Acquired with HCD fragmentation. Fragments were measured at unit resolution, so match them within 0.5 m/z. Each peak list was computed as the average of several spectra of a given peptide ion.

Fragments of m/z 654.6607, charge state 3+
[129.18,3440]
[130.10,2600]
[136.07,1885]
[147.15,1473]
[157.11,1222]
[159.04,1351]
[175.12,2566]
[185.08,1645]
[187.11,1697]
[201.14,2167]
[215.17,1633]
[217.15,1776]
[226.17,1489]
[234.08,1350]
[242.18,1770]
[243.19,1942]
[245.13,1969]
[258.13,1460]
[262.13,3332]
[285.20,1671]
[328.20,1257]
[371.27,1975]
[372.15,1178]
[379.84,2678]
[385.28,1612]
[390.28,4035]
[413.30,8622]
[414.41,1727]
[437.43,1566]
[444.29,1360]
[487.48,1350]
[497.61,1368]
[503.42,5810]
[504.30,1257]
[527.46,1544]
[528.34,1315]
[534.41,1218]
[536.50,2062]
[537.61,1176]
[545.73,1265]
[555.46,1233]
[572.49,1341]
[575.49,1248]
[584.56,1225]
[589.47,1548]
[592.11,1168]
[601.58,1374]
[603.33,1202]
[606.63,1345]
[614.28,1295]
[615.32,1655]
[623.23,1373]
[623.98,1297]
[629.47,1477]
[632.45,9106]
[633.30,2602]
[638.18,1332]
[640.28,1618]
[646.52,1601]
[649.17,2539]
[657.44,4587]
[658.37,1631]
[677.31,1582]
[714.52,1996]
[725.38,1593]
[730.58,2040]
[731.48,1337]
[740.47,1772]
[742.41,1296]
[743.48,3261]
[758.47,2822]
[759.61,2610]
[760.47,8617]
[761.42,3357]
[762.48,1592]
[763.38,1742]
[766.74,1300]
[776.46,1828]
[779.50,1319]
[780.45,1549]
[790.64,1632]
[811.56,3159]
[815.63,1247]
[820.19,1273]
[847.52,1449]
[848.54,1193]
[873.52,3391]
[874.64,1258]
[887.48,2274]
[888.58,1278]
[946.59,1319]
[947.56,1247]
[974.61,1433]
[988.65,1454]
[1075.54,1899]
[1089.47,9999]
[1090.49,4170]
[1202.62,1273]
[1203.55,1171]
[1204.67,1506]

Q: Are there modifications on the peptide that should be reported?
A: No, nothing to report.

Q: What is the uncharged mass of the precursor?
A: From (m/z − 1.00728) × 3 we get 1960.960 Da.

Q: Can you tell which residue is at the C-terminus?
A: Arginine, written R.

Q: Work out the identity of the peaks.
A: 175.12 = y(1); 262.13 = y(2); 390.28 = y(3); 503.42 = y(4); 632.45 = y(5); 760.47 = y(6); 873.52 = y(7); 437.43 = y(7)++; 988.65 = y(8); 1075.54 = y(9); 1204.67 = y(10); 285.20 = b(2); 413.30 = b(3); 657.44 = b(5); 758.47 = b(6); 379.84 = b(6)++; 887.48 = b(7); 444.29 = b(7)++; 974.61 = b(8); 1089.47 = b(9); 1202.62 = b(10); 730.58 = b(12)++; 742.41 = y(6)-H2O; 743.48 = y(6)-NH3; 740.47 = b(6)-H2O; 129.18 = a(1); 385.28 = a(3); 414.41 = b(3) isotope; 504.30 = y(4) isotope; 633.30 = y(5) isotope; 658.37 = b(5) isotope; 761.42 = y(6) isotope; 874.64 = y(7) isotope; 888.58 = b(7) isotope; 1090.49 = b(9) isotope; 1203.55 = b(10) isotope

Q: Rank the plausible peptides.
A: RQQPFTESDLQELQSR
Probability correct: 99%